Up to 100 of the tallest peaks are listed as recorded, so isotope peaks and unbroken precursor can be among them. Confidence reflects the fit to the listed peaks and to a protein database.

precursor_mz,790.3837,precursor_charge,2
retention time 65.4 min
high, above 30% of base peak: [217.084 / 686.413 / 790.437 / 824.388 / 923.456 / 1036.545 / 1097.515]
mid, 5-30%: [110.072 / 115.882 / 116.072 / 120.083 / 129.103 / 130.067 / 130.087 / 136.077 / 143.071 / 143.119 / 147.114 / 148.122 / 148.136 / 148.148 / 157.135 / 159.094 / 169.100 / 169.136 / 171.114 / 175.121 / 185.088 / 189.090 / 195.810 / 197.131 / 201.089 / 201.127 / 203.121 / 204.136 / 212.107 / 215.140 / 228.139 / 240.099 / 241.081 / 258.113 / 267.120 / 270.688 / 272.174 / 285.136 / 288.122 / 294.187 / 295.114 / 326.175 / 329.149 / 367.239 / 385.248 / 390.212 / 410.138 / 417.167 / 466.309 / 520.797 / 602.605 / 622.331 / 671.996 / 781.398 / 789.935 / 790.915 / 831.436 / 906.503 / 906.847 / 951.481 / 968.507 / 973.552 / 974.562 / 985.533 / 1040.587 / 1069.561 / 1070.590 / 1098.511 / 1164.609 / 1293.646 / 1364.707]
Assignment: M[+15.9949]FDTYGYPVELTK - 0.99
Modified residues: oxidation on M1
Monoisotopic mass: 1578.7276 Da
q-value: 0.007
Stretches of unproven order: M1-F2, G6-Y7, P8-T12
Peak labels:
mz,ion
147.114,y1 +K
686.413,y6
906.503,y8 +GY
1069.561,y9 +Y
295.114,b2 +M[+15.9949]F
410.138,b3 +D
129.103,y1-H2O
130.087,y1-NH3
267.120,a2
120.083,F immonium
136.077,Y immonium

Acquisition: Digestion enzyme: trypsin. How were the spectra acquired? On Orbitrap Fusion, using HCD.